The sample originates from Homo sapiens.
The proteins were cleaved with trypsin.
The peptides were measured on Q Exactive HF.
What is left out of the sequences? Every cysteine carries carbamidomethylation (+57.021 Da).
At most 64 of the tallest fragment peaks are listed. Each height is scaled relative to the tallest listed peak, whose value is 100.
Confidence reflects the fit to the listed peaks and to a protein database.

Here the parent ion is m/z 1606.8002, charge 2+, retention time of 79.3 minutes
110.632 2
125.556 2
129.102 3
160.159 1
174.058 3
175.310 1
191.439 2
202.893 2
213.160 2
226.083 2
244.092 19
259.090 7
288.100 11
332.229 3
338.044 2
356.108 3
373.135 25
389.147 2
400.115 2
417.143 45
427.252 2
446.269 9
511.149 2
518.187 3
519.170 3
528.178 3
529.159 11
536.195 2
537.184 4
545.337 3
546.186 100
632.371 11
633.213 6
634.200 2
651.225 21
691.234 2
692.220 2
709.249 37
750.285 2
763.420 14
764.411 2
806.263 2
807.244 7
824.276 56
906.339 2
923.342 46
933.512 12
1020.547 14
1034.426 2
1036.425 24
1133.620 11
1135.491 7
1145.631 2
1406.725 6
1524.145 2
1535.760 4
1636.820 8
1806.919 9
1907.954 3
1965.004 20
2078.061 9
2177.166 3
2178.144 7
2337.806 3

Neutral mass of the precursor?
3211.586 Da, i.e. (m/z − 1.00728) × 2.

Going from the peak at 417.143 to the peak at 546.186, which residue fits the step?
Gap: 129.043 | Match: glutamate (E) | Residue mass: 129.043

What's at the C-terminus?
Residue: lysine (K).

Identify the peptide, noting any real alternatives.
#1 (ac)-MNEEYDVIVLGTGLTECILSGIMSVNGKK, 99%

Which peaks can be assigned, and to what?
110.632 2 unknown
125.556 2 unknown
129.102 3 y1-H2O+
160.159 1 unknown
174.058 3 b1+
175.310 1 unknown
191.439 2 unknown
202.893 2 unknown
213.160 2 internal-VI
226.083 2 internal-NE-H2O
244.092 19 internal-NE
259.090 7 internal-EE
288.100 11 b2+
332.229 3 y3+
338.044 2 unknown
356.108 3 unknown
373.135 25 internal-NEE
389.147 2 a3+
400.115 2 b3-NH3+
417.143 45 b3+
427.252 2 internal-DVIV
446.269 9 y4+
511.149 2 unknown
518.187 3 a4+
519.170 3 unknown
528.178 3 b4-H2O+
529.159 11 b4-NH3+
536.195 2 internal-NEEY
537.184 4 internal-EEYD
545.337 3 y5+
546.186 100 b4+
632.371 11 y6+
633.213 6 unknown
634.200 2 unknown
651.225 21 unknown
691.234 2 b5-H2O+
692.220 2 b5-NH3+
709.249 37 b5+
750.285 2 unknown
763.420 14 y7+
764.411 2 unknown
806.263 2 b6-H2O+
807.244 7 b6-NH3+
824.276 56 b6+
906.339 2 unknown
923.342 46 b7+
933.512 12 y9+
1020.547 14 y10+
1034.426 2 unknown
1036.425 24 b8+
1133.620 11 y11+
1135.491 7 b9+
1145.631 2 y22++
1406.725 6 y13+
1524.145 2 unknown
1535.760 4 unknown
1636.820 8 y15+
1806.919 9 y17+
1907.954 3 unknown
1965.004 20 y19+
2078.061 9 y20+
2177.166 3 y21+
2178.144 7 unknown
2337.806 3 unknown

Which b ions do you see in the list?
b1, b2, b3, b4, b5, b6, b7, b8 and b9.

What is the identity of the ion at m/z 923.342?
m/z 923.342 is b7+: the first 7 residues (MNEEYDV), charge 1+.